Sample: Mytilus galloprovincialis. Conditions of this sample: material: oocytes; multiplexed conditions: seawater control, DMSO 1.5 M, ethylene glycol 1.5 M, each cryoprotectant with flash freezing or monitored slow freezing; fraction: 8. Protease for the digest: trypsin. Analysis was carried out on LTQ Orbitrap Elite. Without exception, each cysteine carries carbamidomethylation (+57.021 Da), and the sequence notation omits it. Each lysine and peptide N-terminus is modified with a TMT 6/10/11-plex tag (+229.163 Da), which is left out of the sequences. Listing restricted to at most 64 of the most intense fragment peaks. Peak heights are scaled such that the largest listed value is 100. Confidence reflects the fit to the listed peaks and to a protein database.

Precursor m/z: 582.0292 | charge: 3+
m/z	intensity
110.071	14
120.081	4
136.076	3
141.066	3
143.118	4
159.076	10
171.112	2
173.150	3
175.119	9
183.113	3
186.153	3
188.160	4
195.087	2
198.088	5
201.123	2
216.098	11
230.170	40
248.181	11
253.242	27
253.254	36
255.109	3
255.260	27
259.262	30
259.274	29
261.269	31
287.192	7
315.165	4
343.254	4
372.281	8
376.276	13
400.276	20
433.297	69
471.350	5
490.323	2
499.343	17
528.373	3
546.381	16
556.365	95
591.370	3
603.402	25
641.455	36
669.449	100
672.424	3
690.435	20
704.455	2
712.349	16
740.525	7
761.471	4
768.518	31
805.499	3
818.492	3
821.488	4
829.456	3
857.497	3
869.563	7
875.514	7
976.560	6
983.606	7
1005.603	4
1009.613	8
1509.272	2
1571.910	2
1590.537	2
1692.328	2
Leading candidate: GLVGLVTGGASGLGK - high, 99%
Mods: only the fixed ones; Monoisotopic mass: 1743.0660 Da; Precursor error: -0.1 ppm; Explained intensity: 67%; Cleavages seen: 14 of 14; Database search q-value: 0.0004; Neutral mass: 1743.066 Da
Explained peaks: 376.28 y1; 433.30 y2; 546.38 y3; 603.40 y4; 690.44 y5; 761.47 y6; 818.49 y7; 875.51 y8; 976.56 y9; 287.19 b1; 400.28 b2; 499.34 b3; 556.37 b4; 669.45 b5; 768.52 b6; 869.56 b7; 983.61 b9; 528.37 y3-H2O; 672.42 y5-H2O; 857.50 y8-H2O; 372.28 a2; 471.35 a3; 641.46 a5; 740.53 a6; 141.07 TG-H2O internal; 143.12 GL-CO internal; 159.08 TG internal; 171.11 GL internal; 183.11 VT-H2O internal; 198.09 TGG-H2O internal; 201.12 VT internal; 216.10 TGG internal; 315.17 VTGG internal; 230.17 intact tag